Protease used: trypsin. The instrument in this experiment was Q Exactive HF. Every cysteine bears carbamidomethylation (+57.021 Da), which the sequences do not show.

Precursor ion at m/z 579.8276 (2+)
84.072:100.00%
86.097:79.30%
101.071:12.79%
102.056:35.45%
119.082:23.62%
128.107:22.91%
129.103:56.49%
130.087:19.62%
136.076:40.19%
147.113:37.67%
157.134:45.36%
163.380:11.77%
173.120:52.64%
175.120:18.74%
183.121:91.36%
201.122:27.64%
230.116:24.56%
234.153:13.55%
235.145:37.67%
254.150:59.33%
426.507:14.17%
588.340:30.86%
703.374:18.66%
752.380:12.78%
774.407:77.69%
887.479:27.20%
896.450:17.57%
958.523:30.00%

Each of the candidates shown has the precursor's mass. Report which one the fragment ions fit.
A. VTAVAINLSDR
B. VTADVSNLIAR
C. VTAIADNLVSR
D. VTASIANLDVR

Result: C, VTAIADNLVSR. Compare the matched b and y ions: 4 for A, 4 for B, 7 for C and 4 for D.

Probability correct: 0.99
Peak annotations: 175.120 = y1 +R | 588.340 = y5 | 703.374 = y6 +D | 774.407 = y7 +A | 887.479 = y8 +I | 958.523 = y9 +A | 201.122 = b2 +VT | 254.150 = b3-H2O | 86.097 = imm(L/I)